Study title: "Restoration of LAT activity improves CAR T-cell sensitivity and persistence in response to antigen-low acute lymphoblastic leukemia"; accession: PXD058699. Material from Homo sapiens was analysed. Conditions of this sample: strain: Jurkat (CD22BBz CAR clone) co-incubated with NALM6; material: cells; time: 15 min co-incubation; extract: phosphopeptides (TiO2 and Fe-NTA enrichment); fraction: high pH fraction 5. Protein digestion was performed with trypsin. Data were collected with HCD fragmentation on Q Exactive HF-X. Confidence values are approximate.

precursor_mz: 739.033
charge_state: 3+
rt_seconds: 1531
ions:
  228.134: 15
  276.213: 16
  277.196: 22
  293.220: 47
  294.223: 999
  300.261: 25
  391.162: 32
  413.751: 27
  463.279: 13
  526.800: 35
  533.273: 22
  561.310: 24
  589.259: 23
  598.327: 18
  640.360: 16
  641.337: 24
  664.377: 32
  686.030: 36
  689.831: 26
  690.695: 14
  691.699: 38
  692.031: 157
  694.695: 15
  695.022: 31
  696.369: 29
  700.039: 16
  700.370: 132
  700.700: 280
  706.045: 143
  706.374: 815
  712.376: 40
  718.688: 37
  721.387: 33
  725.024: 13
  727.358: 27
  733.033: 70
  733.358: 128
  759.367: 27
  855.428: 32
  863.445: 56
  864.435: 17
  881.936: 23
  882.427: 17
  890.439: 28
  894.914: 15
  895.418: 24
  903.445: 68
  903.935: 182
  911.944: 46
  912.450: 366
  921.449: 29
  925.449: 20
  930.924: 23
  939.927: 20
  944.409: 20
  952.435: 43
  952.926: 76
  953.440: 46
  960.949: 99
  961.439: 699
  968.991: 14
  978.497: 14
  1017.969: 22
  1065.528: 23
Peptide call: GYSSNYR[Label:13C(6)]R[Label:13C(6)]S[Phospho]PER[Label:13C(6)]PTGDLR[Label:13C(6)] (confidence 0.75); GYS[Phospho]SNYR[Label:13C(6)]R[Label:13C(6)]SPER[Label:13C(6)]PTGDLR[Label:13C(6)] (confidence 0.10); GYSS[Phospho]NYR[Label:13C(6)]R[Label:13C(6)]SPER[Label:13C(6)]PTGDLR[Label:13C(6)] (confidence 0.05)
Too few site-determining ions to place the modification firmly.
Measured neutral mass: 2214.077 Da
Marked peaks (first sequence): 276.213 y2-H2O | 277.196 y2-NH3 | 294.223 y2 | 413.751 y7^2 | 526.800 y9^2 | 533.273 b9-H3PO4^2 | 561.310 y10-H3PO4^2 | 664.377 y6 | 706.374 precursor-H3PO4^3 | 733.033 precursor-H2O^3 | 733.358 precursor-NH3^3 | 894.914 b15-H2O^2 | 895.418 b15-NH3^2 | 903.935 b15^2 | 912.450 b16-H3PO4^2 | 952.435 b16-H2O^2 | 952.926 b16-NH3^2 | 961.439 b16^2 | 968.991 b17-H3PO4^2 | 978.497 b8-H2O | 1017.969 b17^2 | 1065.528 b9-H3PO4